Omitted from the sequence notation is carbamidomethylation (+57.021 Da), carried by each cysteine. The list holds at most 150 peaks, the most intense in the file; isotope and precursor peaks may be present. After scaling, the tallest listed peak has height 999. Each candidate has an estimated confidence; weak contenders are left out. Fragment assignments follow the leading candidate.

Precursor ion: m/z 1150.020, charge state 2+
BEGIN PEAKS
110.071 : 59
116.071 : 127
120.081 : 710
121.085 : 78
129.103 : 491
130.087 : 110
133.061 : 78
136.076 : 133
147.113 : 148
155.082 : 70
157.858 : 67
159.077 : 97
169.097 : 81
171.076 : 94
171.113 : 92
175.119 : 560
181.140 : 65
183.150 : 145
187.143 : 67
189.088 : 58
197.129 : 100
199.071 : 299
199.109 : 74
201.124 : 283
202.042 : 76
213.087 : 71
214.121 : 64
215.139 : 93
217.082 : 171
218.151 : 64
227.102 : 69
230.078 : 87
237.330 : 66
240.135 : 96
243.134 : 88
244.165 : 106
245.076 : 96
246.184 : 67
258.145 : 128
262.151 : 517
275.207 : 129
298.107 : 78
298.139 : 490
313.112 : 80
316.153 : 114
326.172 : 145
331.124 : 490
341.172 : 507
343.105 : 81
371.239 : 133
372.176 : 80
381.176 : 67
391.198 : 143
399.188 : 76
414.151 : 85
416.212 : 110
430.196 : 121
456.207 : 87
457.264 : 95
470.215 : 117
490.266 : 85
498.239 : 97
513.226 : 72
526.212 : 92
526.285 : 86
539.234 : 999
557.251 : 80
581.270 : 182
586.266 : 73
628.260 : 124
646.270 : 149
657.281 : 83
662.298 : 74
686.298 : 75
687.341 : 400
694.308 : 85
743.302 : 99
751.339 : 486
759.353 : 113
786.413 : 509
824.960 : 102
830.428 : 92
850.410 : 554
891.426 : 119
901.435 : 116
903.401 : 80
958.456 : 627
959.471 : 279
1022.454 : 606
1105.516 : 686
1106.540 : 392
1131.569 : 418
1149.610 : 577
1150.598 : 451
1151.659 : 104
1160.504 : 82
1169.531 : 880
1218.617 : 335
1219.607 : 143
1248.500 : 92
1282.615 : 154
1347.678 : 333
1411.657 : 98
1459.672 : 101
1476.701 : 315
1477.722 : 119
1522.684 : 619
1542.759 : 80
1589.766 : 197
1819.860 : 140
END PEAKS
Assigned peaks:
- y1 +R, 175.119
- y2 +S, 262.151
- y3 +E, 391.198
- y4 +V, 490.266
- y6 +GM[Oxidation], 694.308
- y7 +G, 751.339
- y8 +V, 850.410
- y10 +GD, 1022.454
- y11 +F, 1169.531
- y12 +L, 1282.615
- y13 +E, 1411.657
- b2 +N[Deamidated]T, 217.082
- b3 +V, 316.153
- b7, 646.270
- b8 +I, 759.353
- y7-CH4SO, 687.341
- y8-CH4SO, 786.413
- y9-CH4SO, 901.435
- y10-CH4SO, 958.456
- y12-CH4SO, 1218.617
- y14-CH4SO, 1476.701
- y14-H2O, 1522.684
- b2-H2O, 199.071
- b3-H2O, 298.139
- b4-H2O, 399.188
- b5-H2O, 456.207
- b6-H2O, 513.226
- b7-H2O, 628.260
- a2, 189.088
- int. GGD, 230.078
- int. VTG-H2O, 240.135
- int. VTG, 258.145
- int. TGGD, 331.124
- int. IEE, 372.176
- imm. F, 120.081
- imm. F M+1, 121.085
Likeliest peptide: N[Deamidated]TVTGGDIEELFGDVGGM[Oxidation]VESR
Conf.: very high, 98%
Mods: deamidation on N1 and oxidation on M18 | Chemical formula: C95H151N25O39S | Calculated mass: 2298.0322 Da | Protein's organism: Spodoptera frugiperda

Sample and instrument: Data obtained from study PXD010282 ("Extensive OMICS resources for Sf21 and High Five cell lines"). Species in the dataset: Spodoptera frugiperda and Trichoplusia ni. Experimental condition: strain: Sf21; material: cells; extract: tryptic peptides, high pH reversed-phase prefractionated; method: MaxQuant Andromeda peak list, HCD FTMS. The digesting enzyme was trypsin. Multiply charged fragments may be listed at their singly charged m/z, since the data were charge-deconvoluted.